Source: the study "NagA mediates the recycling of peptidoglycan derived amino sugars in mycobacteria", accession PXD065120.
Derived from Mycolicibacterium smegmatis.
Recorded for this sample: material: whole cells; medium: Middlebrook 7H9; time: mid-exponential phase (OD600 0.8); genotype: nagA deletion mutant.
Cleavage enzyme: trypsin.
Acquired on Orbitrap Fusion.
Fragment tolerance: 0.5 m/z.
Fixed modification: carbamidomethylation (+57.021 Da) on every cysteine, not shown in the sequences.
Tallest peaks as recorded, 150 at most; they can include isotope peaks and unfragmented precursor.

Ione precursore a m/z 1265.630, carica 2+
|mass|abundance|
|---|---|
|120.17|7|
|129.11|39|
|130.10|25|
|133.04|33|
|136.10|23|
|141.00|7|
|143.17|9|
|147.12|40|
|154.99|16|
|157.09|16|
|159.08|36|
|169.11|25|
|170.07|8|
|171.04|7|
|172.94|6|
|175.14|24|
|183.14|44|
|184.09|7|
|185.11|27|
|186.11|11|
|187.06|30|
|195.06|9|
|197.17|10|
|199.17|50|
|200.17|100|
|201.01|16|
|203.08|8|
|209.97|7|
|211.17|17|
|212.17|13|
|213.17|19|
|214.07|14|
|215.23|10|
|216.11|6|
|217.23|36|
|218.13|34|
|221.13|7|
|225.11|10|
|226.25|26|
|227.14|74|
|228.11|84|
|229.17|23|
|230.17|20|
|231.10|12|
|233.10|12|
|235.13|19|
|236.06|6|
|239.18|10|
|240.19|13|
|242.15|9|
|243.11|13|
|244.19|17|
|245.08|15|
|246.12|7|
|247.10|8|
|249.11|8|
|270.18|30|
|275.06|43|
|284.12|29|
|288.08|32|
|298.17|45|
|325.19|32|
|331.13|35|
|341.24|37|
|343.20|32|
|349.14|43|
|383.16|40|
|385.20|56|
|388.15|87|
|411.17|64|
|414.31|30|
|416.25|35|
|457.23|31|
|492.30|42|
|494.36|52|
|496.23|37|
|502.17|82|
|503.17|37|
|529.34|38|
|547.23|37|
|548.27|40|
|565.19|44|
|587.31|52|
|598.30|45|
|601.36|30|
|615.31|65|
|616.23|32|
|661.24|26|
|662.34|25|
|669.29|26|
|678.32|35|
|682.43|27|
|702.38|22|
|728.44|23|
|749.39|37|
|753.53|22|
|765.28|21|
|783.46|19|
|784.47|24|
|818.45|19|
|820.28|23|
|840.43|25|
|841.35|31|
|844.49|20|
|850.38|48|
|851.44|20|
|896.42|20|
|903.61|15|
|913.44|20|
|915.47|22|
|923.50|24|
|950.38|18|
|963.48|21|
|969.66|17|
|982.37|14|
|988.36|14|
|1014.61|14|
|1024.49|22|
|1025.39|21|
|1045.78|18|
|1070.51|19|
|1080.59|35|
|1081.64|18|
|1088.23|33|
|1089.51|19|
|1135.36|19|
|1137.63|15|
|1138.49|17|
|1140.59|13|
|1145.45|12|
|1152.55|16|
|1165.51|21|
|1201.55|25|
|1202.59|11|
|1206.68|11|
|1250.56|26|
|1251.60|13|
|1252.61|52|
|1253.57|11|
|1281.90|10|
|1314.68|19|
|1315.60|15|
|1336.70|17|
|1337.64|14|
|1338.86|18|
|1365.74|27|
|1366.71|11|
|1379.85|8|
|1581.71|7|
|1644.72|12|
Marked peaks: 147.12 = y1 +K, 349.14 = y3 +SD, 496.23 = y4 +F, 682.43 = y5 +W, 783.46 = y6 +T, 840.43 = y7 +G, 1201.55 = y10 +LTM(+15.99), 1314.68 = y11 +L, 1581.71 = y14 +PAV, 1152.55 = y21++, 227.14 = b2 +LI, 298.17 = b3 +A, 385.20 = b4 +S, 129.11 = y1-H2O, 765.28 = y6-H2O, 199.17 = a2, 270.18 = a3, 1089.51 = a11, 120.17 = imm(F), 136.10 = imm(Y), 159.08 = imm(W), 1202.59 = y10 iso1, 1315.60 = y11 iso1
Shortlist:
1. LIASENYASPAVLLTM(+15.99)GTWFSDK: secure, 99%
PTMs: oxidation on M16
Elemental formula: C115H176N26O36S
Calculated monoisotopic mass: 2529.2461 Da
Matched intensity: 18%
Bonds covered: 12 of 22
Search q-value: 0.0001
Precursor neutral mass: 2529.245 Da
Stretches of unproven order: E5-S9, P10-V12, L14-M16, S21-D22